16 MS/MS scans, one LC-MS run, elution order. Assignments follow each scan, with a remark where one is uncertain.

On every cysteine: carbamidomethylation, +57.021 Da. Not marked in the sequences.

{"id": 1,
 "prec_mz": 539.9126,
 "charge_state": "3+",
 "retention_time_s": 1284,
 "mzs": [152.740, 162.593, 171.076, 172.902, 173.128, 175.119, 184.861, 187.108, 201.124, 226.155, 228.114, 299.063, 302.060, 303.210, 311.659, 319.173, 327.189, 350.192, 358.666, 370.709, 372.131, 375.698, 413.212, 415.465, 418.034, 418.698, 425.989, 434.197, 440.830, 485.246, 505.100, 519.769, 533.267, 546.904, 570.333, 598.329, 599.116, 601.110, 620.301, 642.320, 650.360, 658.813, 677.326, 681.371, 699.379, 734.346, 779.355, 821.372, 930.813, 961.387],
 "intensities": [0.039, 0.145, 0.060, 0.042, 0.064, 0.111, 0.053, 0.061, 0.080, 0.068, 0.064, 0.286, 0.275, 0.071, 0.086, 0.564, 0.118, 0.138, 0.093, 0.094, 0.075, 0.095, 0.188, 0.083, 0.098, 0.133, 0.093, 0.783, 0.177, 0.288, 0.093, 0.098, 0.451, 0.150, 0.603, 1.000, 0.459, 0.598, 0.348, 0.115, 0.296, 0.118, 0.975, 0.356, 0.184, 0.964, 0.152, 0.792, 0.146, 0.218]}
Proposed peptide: SRTAS[Phospho]LTSGGSVDGSR 45%; alternatively S[Phospho]RTASLTSGGSVDGSR 35%; alternatively SRT[Phospho]ASLTSGGSVDGSR 15%
The site of the modification is ambiguous.
Annotation (best match):
175.119 → y1
319.173 → y3
434.197 → y4
533.267 → y5
620.301 → y6
677.326 → y7
734.346 → y8
821.372 → y9
358.666 → y8-H2O^2
485.246 → b5-H3PO4
598.329 → b6-H3PO4
699.379 → b7-H3PO4
779.355 → b7-H2O
350.192 → b7-H3PO4^2
187.108 → int SV

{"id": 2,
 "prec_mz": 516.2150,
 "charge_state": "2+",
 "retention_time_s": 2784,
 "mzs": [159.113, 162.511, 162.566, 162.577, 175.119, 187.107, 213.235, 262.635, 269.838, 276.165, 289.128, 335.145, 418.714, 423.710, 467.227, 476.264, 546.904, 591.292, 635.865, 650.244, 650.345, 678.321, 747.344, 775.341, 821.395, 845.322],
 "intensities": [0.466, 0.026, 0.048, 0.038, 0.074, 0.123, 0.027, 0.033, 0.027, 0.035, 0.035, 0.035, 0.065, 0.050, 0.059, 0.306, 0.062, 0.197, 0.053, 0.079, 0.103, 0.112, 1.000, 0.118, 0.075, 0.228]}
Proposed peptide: SVS[Phospho]SDGLMR 98%
Modifications: phosphorylation on S3 | Formula: C37H67N12O18PS | Explained intensity: 75% | From protein: Rho GTPase-activating protein 21-like (LOC113046480, A0A6P6JTB7) | Order taken from the database: S1-V2, G6-M8
Annotation:
175.119 → y1
476.264 → y4
591.292 → y5
678.321 → y6
845.322 → y7
187.107 → b2
747.344 → y7-H3PO4
423.710 → y8-H3PO4^2
159.113 → a2
467.227 → precursor-H3PO4^2

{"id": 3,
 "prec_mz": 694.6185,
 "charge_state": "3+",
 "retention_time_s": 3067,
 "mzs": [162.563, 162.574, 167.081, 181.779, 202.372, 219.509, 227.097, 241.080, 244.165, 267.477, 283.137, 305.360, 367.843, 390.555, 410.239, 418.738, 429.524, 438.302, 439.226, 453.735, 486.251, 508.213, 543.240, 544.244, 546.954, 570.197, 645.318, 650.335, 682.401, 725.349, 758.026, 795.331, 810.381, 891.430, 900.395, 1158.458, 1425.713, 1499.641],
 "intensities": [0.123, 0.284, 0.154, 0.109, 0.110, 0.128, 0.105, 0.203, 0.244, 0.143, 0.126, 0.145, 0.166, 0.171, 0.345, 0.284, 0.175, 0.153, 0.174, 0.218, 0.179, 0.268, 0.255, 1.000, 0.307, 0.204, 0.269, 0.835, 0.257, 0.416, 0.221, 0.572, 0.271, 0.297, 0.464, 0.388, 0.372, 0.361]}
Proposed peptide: LPSASAEEDEEETDAPS[Phospho]PK 90%
Modifications: phosphorylation on S17 | Formula: C82H129N20O41P | Explained intensity: 24% | From protein: Chromosomal protein D1 (LOC113062158, A0A6P6LSW3) | Order taken from the database: L1-D9, T13-A15, P16-S17, P18-K19
Annotation:
244.165 → y2
508.213 → y4
795.331 → y7
900.395 → b9
1158.458 → b11
410.239 → y4-H3PO4
543.240 → int PSASAE

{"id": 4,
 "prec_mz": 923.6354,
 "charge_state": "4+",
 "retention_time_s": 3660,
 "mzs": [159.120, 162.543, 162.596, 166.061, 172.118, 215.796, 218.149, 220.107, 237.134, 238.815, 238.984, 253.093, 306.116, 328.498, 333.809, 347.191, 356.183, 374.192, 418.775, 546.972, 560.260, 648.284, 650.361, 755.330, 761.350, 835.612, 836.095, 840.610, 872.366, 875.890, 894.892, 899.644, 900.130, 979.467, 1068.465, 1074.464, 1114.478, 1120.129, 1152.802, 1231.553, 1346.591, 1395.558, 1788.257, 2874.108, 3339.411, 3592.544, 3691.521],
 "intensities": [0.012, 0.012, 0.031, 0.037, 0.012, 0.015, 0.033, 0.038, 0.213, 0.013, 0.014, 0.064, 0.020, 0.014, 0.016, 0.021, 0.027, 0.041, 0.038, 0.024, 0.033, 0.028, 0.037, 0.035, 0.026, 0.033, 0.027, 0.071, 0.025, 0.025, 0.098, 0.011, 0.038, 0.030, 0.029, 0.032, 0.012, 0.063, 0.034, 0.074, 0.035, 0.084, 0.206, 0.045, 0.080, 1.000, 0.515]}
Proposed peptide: VHHDAPLS[Phospho]SKEHDDGTNFDYDHDAFLGEDEAK 35%; alternatively VHHDAPLSS[Phospho]KEHDDGTNFDYDHDAFLGEDEAK 30%; alternatively VHHDAPLSSKEHDDGT[Phospho]NFDYDHDAFLGEDEAK 20%
The site of the modification is ambiguous.
From protein: Calumenin-A-like (LOC113060455, A0A6P6LKT7)
Annotation (best match):
218.149 → y2
347.191 → y3
648.284 → y6
979.467 → y9
1231.553 → y11
1346.591 → y12
755.330 → y13^2
237.134 → b2
374.192 → b3
560.260 → b5
356.183 → b3-H2O
3691.521 → precursor

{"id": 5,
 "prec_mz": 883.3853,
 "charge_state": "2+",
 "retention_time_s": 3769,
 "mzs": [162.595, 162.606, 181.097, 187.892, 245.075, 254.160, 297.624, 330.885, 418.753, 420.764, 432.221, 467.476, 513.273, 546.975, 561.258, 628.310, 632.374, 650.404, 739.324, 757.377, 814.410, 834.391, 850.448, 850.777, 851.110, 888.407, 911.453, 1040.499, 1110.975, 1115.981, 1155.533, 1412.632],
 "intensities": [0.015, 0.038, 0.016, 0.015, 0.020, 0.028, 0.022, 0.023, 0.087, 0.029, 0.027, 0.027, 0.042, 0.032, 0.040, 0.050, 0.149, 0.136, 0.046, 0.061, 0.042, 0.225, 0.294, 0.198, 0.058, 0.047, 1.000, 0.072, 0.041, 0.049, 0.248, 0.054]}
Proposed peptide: SVSS[Phospho]GLDEPGPVEQER 35%; alternatively S[Phospho]VSSGLDEPGPVEQER 35%; alternatively SVS[Phospho]SGLDEPGPVEQER 20%
The site of the modification is ambiguous.
From protein: Presenilin (LOC113047188, A0A6P6JXG5)
Annotation (best match):
432.221 → y3
561.258 → y4
757.377 → y6
814.410 → y7
911.453 → y8
1040.499 → y9
1155.533 → y10
513.273 → b6-H3PO4
834.391 → precursor-H3PO4^2
245.075 → int DE

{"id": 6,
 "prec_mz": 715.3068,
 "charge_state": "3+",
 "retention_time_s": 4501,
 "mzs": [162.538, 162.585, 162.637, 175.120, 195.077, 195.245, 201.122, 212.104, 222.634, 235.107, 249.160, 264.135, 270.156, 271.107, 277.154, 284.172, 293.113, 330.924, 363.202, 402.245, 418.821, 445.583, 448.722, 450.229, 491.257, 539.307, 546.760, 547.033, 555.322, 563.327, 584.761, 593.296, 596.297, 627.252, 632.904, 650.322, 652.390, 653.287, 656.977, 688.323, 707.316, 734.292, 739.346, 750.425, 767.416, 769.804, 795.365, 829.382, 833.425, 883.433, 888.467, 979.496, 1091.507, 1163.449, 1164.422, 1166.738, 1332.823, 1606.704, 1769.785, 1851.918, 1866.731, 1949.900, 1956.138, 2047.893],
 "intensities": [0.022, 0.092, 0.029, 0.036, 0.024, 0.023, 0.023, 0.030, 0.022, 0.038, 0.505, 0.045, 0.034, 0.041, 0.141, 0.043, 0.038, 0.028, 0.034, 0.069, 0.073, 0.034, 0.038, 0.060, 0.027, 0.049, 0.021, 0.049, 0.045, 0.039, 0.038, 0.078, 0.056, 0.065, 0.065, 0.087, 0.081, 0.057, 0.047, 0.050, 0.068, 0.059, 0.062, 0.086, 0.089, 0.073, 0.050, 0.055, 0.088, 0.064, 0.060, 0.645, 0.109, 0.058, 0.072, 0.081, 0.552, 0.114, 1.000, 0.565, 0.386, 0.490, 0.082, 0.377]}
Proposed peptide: YLYEEYHS[Phospho]PDDLHLNR 99%
Modifications: phosphorylation on S8 | Formula: C93H131N24O33P | Explained intensity: 36% | From protein: TGF-beta-activated kinase 1 and MAP3K7-binding protein 3-like isoform X1 (LOC113107965, A0A6P6Q304) | Order taken from the database: Y1-L2, Y3-S8, P9-D10, L14-N15
Annotation:
175.120 → y1
402.245 → y3
539.307 → y4
270.156 → y4^2
652.390 → y5
767.416 → y6
979.496 → y8
277.154 → b2
593.296 → y10-H3PO4^2
739.346 → y12-H3PO4^2
1769.785 → y14-H3PO4
249.160 → a2

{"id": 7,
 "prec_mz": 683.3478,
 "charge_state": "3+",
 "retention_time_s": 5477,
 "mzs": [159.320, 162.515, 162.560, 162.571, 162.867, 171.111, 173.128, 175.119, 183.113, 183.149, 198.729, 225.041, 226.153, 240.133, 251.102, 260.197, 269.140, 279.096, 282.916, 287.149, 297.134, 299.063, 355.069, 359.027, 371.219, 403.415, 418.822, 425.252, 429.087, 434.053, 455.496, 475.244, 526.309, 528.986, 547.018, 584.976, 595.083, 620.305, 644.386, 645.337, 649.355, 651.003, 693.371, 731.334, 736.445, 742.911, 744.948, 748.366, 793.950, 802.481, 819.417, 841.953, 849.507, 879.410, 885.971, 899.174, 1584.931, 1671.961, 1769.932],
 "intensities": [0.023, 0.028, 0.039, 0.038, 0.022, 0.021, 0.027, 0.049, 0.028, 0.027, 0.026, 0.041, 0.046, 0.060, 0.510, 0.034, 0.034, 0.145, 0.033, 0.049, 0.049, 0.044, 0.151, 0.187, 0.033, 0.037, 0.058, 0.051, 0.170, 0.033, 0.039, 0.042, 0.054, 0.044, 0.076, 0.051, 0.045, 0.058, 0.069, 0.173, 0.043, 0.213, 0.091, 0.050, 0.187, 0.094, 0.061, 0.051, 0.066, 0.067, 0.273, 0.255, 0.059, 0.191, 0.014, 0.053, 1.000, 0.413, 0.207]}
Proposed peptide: DYSPTVNVLRS[Phospho]PITIHR 90%
Modifications: phosphorylation on S11 | Formula: C87H143N26O29P | Explained intensity: 50% | Order taken from the database: D1-Y2, P4-T5, N7-S11, P12-I13, T14-H16
Annotation:
175.119 → y1
526.309 → y4
736.445 → y6
693.371 → y11^2
742.911 → y12^2
841.953 → y14^2
1769.932 → y15
279.096 → b2
644.386 → y11-H3PO4^2
1584.931 → y14-H3PO4
1671.961 → y15-H3PO4
251.102 → a2

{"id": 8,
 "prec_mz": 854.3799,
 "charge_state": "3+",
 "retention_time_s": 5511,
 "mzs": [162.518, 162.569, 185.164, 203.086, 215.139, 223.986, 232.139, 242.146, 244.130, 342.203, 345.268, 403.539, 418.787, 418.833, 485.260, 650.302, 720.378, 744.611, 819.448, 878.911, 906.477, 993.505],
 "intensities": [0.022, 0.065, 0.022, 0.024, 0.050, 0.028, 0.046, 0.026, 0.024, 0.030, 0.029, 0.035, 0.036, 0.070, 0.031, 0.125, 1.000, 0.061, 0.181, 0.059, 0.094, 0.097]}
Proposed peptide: ELVGS[Phospho]GPGSGGGAGSSGSSSSVGGNFIGR 15%; alternatively ELVGSGPGSGGGAGSS[Phospho]GSSSSVGGNFIGR 10%; alternatively ELVGSGPGSGGGAGS[Phospho]SGSSSSVGGNFIGR 10%; alternatively ELVGSGPGS[Phospho]GGGAGSSGSSSSVGGNFIGR 10%
The site of the modification is ambiguous.
Annotation (best match):
232.139 → y2
720.378 → y7
819.448 → y8
906.477 → y9
993.505 → y10
342.203 → b3
215.139 → a2
244.130 → int SVG

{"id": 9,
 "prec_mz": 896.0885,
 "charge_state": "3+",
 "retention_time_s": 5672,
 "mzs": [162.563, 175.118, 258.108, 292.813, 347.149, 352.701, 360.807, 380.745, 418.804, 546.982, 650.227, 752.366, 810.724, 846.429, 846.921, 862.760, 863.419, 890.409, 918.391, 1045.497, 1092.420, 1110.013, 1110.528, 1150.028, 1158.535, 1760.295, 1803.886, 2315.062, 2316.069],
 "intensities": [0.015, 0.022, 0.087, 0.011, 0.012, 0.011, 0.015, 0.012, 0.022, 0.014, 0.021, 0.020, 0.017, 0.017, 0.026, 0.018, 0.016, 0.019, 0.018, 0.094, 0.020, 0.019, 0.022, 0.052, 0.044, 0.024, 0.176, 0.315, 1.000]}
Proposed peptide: GAELPEGNDGMLGDNFRPTQPLSDR 90%
Modifications: none | Formula: C112H176N34O41S | Explained intensity: 70% | From protein: Carbonic anhydrase-related protein (LOC113045844, A0A6P6JRX0) | Order taken from the database: G1-E3, G7-D9, G10-D24
Annotation:
175.118 → y1
1803.886 → y16
1045.497 → y19^2
1110.013 → y20^2
2316.069 → y21
1158.535 → y21^2
258.108 → b3
1150.028 → y21-NH3^2
890.409 → precursor-NH3^3

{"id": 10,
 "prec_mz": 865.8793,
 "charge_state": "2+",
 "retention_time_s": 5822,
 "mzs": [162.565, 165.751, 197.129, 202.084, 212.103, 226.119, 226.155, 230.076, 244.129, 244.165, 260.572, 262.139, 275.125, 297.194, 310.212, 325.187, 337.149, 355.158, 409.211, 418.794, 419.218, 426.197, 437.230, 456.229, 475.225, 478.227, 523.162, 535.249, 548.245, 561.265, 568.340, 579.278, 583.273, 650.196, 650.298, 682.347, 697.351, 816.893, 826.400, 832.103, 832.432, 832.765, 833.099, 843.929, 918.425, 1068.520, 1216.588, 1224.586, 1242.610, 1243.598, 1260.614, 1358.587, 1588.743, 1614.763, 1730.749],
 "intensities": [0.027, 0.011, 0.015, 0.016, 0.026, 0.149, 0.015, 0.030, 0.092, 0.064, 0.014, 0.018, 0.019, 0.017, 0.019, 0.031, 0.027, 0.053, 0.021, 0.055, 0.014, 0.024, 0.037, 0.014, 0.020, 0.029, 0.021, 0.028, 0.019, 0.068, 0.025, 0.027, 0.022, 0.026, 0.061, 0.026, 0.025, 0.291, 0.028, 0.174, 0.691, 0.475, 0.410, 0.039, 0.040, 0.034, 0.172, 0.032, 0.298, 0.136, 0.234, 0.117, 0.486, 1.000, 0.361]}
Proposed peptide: [Acetyl]-SDKPNLEEVTS[Phospho]FDK 55%; alternatively [Acetyl]-SDKPNLEEVT[Phospho]SFDK 45%
The site of the modification is ambiguous.
Annotation (best match):
262.139 → y2
409.211 → y3
1358.587 → y11
697.351 → b6
826.400 → b7
478.227 → b8^2
244.129 → y2-H2O
579.278 → y5-H3PO4
1260.614 → y11-H3PO4
355.158 → b3-H2O
1224.586 → b11-H3PO4
816.893 → precursor-H3PO4^2
1730.749 → precursor

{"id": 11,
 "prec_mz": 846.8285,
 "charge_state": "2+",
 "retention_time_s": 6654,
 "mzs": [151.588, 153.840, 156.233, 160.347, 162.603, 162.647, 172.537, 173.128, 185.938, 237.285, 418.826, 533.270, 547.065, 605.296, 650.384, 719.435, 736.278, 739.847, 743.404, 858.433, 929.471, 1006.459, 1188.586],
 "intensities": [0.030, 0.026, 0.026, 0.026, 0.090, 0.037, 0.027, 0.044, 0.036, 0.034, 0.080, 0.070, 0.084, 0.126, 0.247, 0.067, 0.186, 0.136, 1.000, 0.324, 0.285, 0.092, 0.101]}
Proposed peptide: [Acetyl]-SGTT[Phospho]S[Phospho]QADPIDATAR 20%; alternatively [Acetyl]-S[Phospho]GTTS[Phospho]QADPIDATAR 20%; alternatively [Acetyl]-SGT[Phospho]TS[Phospho]QADPIDATAR 15%; alternatively [Acetyl]-S[Phospho]GTT[Phospho]SQADPIDATAR 15%
The site of the modification is ambiguous.
Annotation (best match):
533.270 → y5
743.404 → y7
858.433 → y8
929.471 → y9

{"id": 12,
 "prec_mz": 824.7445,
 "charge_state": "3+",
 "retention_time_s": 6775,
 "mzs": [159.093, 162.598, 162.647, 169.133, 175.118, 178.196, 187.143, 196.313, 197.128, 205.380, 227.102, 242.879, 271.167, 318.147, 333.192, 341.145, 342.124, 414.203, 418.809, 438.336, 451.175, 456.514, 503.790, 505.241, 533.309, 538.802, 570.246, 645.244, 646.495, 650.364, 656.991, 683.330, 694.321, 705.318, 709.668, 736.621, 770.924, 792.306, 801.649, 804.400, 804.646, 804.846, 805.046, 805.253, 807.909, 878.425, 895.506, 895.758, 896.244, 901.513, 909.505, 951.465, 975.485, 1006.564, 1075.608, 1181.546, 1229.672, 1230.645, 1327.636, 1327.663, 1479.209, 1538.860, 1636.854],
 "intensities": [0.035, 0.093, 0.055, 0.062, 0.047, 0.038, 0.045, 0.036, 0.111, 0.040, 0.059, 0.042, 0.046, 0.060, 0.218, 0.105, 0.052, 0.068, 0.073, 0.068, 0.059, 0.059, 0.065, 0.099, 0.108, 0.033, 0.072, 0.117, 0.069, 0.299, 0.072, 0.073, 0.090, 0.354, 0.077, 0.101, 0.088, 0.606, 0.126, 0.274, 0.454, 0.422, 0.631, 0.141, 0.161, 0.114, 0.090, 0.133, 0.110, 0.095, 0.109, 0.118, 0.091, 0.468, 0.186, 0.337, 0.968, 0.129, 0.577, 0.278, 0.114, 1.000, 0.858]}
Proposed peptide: SSGSLSSMVPVLPGS[Phospho]PPPPKDSLR 90%
Modifications: phosphorylation on S15 | Formula: C104H175N28O37PS | Explained intensity: 37% | Order taken from the database: S1-V9, P10-L12, P13-S15, P17-L23
Annotation:
175.118 → y1
909.505 → y8
1006.564 → y9
503.790 → y9^2
1327.636 → y12
1636.854 → y15
1075.608 → y10-H3PO4
1229.672 → y12-H3PO4
1538.860 → y15-H3PO4
414.203 → b5-H2O
318.147 → int SMV

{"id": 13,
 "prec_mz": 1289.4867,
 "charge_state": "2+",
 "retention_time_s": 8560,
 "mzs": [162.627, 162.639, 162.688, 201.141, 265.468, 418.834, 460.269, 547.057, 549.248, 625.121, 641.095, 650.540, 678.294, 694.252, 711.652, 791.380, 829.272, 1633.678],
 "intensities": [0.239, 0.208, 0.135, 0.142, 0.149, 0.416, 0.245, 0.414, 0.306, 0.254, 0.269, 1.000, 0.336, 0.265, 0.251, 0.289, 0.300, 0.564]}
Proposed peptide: TEDGEWEWS[Phospho]DDELDLESEEGK 60%
Annotation:
549.248 → y5
678.294 → y6
791.380 → y7
1633.678 → y14-H3PO4

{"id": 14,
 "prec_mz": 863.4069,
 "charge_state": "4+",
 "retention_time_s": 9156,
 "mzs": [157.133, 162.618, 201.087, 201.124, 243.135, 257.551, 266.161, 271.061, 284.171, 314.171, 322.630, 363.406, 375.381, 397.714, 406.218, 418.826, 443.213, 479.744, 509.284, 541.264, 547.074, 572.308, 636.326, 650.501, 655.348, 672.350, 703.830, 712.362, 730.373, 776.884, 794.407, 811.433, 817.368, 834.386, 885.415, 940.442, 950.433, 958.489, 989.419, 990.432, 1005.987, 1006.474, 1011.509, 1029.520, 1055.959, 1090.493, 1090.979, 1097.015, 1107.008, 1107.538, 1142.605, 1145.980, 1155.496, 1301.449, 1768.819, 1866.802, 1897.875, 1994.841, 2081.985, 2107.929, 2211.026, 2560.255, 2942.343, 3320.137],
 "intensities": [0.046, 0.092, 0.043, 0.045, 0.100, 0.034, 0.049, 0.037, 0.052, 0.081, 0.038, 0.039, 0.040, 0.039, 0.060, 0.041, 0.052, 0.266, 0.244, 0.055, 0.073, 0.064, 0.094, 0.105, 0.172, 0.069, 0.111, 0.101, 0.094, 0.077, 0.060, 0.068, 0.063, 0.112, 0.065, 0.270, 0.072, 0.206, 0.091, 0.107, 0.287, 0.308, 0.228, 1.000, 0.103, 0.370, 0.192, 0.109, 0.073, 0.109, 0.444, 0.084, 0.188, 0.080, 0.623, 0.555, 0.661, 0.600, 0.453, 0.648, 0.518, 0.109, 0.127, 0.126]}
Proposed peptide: QTLQSATVEAIEAIETDEDGEAIRGFS[Phospho]PQHK 90%
Modifications: phosphorylation on S27 | Formula: C143H229N40O57P | Explained intensity: 60% | From protein: Serine/threonine-protein phosphatase (LOC113038475, A0A6P6IVG8) | Order taken from the database: Q1-T7, V8-E9, A13-E15, T16-D19, G20-S27, P28-Q29, H30-K31
Annotation:
284.171 → y2
509.284 → y4
703.830 → y12^2
1866.802 → y16
1090.493 → y19^2
730.373 → b7
958.489 → b9
1029.520 → b10
1142.605 → b11
2942.343 → b27
266.161 → y2-H2O
776.884 → y14-H3PO4^2
817.368 → y14-NH3^2
834.386 → y15-H3PO4^2
1768.819 → y16-H3PO4
1897.875 → y17-H3PO4
989.419 → y17-H2O^2
1005.987 → y18-H3PO4^2
2081.985 → y19-H3PO4
2211.026 → y20-H3PO4
541.264 → b5-NH3
712.362 → b7-H2O
811.433 → b8-H2O
1011.509 → b10-H2O
201.087 → int EA
201.124 → int TV
243.135 → int IE
314.171 → int EAI
443.213 → int EAIE

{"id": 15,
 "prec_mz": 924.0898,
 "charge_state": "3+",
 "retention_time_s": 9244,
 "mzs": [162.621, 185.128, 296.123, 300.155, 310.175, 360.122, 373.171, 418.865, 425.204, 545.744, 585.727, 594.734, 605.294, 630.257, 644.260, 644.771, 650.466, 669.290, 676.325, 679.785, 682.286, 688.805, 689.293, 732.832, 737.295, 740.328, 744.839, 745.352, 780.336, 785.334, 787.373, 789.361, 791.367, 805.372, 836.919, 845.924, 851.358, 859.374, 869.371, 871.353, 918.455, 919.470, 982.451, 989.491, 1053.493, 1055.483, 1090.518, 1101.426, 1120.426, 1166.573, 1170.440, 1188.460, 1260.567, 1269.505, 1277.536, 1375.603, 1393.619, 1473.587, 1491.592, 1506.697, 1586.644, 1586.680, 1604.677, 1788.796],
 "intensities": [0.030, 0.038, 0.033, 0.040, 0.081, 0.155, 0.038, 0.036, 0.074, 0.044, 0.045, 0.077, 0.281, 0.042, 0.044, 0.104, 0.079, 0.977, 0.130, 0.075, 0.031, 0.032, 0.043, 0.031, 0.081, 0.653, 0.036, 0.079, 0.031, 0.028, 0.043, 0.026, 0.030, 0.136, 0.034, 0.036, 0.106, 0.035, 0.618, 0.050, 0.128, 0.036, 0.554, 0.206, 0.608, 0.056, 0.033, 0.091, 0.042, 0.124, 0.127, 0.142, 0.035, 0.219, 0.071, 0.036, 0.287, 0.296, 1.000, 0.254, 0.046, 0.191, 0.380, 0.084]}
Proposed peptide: ELS[Phospho]NEHVTESVADLLALEAPM[Oxidation]DYK 70%; alternatively ELSNEHVT[Phospho]ESVADLLALEAPM[Oxidation]DYK 15%
The site of the modification is ambiguous.
From protein: Transporter (LOC113093910, A0A6P6P2N5)
Annotation (best match):
310.175 → y2
425.204 → y3
669.290 → y5
740.328 → y6
869.371 → y7
982.451 → y8
1053.493 → y9
1166.573 → y10
1491.592 → b13
1604.677 → b14
859.374 → b15^2
1788.796 → b16
605.294 → y5-CH4SO
676.325 → y6-CH4SO
805.372 → y7-CH4SO
851.358 → y7-H2O
918.455 → y8-CH4SO
989.491 → y9-CH4SO
791.367 → b7-H3PO4
1101.426 → b9-H2O
1188.460 → b10-H2O
594.734 → b10-H2O^2
644.260 → b11-H2O^2
679.785 → b12-H2O^2
1393.619 → b13-H3PO4
1473.587 → b13-H2O
737.295 → b13-H2O^2
1506.697 → b14-H3PO4
1586.680 → b14-H2O
845.924 → b16-H3PO4^2
185.128 → int LA
300.155 → int ADL
360.122 → int PM[Oxidation]D
373.171 → int SVAD

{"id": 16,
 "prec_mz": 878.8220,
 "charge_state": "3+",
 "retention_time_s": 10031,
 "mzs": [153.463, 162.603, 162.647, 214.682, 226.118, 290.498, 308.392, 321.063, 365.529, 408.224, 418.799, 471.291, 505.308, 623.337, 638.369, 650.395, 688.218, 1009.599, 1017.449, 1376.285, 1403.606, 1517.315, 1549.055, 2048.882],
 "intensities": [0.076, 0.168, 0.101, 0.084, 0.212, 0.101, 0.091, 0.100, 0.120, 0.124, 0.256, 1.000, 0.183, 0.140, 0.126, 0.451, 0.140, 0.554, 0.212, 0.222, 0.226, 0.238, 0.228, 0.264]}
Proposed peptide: LDILANPEAIVLS[Phospho]PVPQLSIPINK 60%
Annotation:
471.291 → y4
1009.599 → y9
505.308 → y9^2
623.337 → b6-NH3

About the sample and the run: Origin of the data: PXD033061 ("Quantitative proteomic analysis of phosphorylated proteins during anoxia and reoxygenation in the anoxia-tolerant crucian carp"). Sample organism: Carassius carassius. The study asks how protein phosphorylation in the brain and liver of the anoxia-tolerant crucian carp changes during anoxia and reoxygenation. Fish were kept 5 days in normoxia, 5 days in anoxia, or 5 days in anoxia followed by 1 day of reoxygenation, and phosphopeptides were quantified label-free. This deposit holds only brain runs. Experimental condition: material: brain; extract: phosphopeptides (TiO2 enrichment). The digesting enzyme was trypsin. Data were collected on Q Exactive.